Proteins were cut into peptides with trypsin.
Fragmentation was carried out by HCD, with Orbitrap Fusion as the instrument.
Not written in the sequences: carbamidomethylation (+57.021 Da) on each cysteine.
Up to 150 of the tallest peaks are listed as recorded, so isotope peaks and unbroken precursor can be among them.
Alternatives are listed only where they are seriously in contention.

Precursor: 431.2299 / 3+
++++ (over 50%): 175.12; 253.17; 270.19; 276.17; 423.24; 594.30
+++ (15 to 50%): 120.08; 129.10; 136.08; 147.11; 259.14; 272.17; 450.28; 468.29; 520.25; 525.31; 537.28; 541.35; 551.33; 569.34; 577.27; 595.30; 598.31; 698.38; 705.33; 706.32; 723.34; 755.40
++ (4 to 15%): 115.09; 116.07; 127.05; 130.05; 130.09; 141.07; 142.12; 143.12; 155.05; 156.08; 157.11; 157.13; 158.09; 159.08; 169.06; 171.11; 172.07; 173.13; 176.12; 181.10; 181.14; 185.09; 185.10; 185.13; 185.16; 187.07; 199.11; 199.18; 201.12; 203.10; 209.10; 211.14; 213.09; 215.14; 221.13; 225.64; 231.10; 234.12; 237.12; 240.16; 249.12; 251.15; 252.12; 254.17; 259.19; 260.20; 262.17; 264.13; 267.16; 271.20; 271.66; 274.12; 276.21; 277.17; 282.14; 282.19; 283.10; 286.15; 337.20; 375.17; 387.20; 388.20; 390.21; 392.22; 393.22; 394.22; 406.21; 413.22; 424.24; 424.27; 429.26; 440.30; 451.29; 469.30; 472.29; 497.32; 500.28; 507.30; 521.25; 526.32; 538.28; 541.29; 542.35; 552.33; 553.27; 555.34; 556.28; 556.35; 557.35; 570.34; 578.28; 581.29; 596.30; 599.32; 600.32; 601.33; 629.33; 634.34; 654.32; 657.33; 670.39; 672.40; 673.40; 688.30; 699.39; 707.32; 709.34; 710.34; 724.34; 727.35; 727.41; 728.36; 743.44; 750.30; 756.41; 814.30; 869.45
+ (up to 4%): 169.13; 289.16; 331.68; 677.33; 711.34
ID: LRPTTEGNFTR (99%)
Molecular formula: C55H90N18O18
Theoretical neutral mass: 1290.6680 Da
Cleavages seen: 8 of 10
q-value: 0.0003
Observed mass: 1290.668 Da
Stretches of unproven order: L1-R2, P3-T4
Annotation: 120.08 imm F | 157.11 y(1)-H2O | 158.09 y(1)-NH3 | 159.08 int(EG-CO) | 169.06 int(EG-H2O) | 171.11 int(PT-CO) | 172.07 int(GN) | 175.12 y(1) | 176.12 y(1) iso1 | 181.10 int(PT-H2O) | 185.09 int(TT-H2O) | 187.07 int(EG) | 199.11 int(PT) | 203.10 int(TT) | 213.09 int(TE-H2O) | 221.13 int(FT-CO) | 225.64 b(4)-H2O++ | 231.10 int(TE) | 249.12 int(FT) | 253.17 b(2)-NH3 | 254.17 b(2)-NH3 iso1 | 259.14 y(2)-NH3 | 270.19 b(2) | 271.20 b(2) iso1 | 276.17 y(2) | 277.17 y(2) iso1 | 406.21 y(3)-NH3 | 423.24 y(3) | 424.24 y(3) iso1 | 440.30 a(4) | 450.28 b(4)-H2O | 451.29 b(4)-H2O iso1 | 468.29 b(4) | 469.30 b(4) iso1 | 520.25 y(4)-NH3 | 521.25 y(4)-NH3 iso1 | 537.28 y(4) | 538.28 y(4) iso1 | 541.35 a(5) | 542.35 a(5) iso1 | 551.33 b(5)-H2O | 552.33 b(5)-H2O iso1 | 569.34 b(5) | 570.34 b(5) iso1 | 577.27 y(5)-NH3 | 578.28 y(5)-NH3 iso1 | 581.29 y(10)-NH3++ | 594.30 y(5) | 595.30 y(5) iso1 | 596.30 y(5) iso2 | 670.39 a(6) | 698.38 b(6) | 699.39 b(6) iso1 | 705.33 y(6)-H2O | 706.32 y(6)-NH3 | 707.32 y(6)-NH3 iso1 | 723.34 y(6) | 724.34 y(6) iso1 | 727.41 a(7) | 755.40 b(7) | 756.41 b(7) iso1 | 869.45 b(8)